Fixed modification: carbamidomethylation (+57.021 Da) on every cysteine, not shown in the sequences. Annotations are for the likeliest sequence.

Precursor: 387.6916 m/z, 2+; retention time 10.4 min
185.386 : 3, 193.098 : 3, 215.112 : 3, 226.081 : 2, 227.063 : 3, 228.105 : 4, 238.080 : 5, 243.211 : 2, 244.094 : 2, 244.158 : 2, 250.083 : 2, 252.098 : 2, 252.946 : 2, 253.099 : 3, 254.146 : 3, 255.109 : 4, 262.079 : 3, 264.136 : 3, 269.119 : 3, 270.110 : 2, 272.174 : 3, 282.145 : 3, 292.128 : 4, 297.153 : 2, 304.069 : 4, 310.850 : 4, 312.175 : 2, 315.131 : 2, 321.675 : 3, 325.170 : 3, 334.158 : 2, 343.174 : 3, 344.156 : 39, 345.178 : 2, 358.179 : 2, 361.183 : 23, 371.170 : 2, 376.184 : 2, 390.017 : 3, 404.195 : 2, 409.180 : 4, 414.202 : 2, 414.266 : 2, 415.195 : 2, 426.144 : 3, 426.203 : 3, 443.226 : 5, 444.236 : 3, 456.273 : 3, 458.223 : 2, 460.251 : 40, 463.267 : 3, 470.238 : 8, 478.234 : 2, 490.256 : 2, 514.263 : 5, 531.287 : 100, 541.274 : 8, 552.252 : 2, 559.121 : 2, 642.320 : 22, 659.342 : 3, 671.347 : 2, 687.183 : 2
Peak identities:
361.183  y3
460.251  y4
531.287  y5
659.342  y6
244.094  b2
315.131  b3
414.202  b4
343.174  y3-H2O
344.156  y3-NH3
443.226  y4-NH3
514.263  y5-NH3
642.320  y6-NH3
226.081  b2-H2O
227.063  b2-NH3
Hits: {"DQAVGER": "very strong, 98%"}
PTMs: none
Molecular formula: C30H51N11O13
Calculated monoisotopic mass: 773.3668 Da
Precursor error: +2.4 ppm
Explained intensity: 63%
Bonds covered: 4 of 6
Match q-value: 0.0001
Protein's organism: Caulobacter vibrioides
Stretches of unproven order: G5-R7

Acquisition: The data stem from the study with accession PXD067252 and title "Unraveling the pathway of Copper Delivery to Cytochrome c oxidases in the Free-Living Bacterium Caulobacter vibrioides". This sample is of Caulobacter vibrioides NA1000 origin. Recorded for this sample: strain: NA1000; material: whole cells. Proteins were proteolysed with trypsin. Acquisition instrument: timsTOF Pro.